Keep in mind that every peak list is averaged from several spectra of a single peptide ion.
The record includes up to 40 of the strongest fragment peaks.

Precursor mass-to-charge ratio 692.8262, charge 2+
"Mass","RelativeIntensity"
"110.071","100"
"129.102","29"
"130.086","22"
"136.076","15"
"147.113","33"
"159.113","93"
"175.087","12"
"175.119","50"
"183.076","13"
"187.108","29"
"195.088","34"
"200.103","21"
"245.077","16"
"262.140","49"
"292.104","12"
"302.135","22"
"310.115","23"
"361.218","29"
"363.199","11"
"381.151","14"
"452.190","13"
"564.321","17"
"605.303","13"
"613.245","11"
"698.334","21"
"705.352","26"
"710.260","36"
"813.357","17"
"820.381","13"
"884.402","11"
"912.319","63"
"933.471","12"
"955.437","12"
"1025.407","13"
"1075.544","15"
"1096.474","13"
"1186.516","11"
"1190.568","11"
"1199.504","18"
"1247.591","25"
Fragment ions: 175.12 = y1 +R; 361.22 = y3 +SV; 705.35 = y7; 820.38 = y8 +D; 933.47 = y9 +L; 1075.54 = y11 +AA; 1190.57 = y12 +D; 1247.59 = y13 +G; 195.09 = b2 +HG; 310.12 = b3 +D; 381.15 = b4 +A; 452.19 = b5 +A; 292.10 = b3-H2O; 302.14 = int(DSV); 110.07 = Imm-H
Best hit: HGDAALDAASDSVR
Confidence in the match: 0.99
Theoretical neutral mass: 1383.6379 Da; Intensity explained: 40%; Bonds covered: 9 of 13; Order not shown by the fragments: A8-D11, S12-V13

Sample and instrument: In terms of species, the sample is from Escherichia coli. Fragmented by HCD.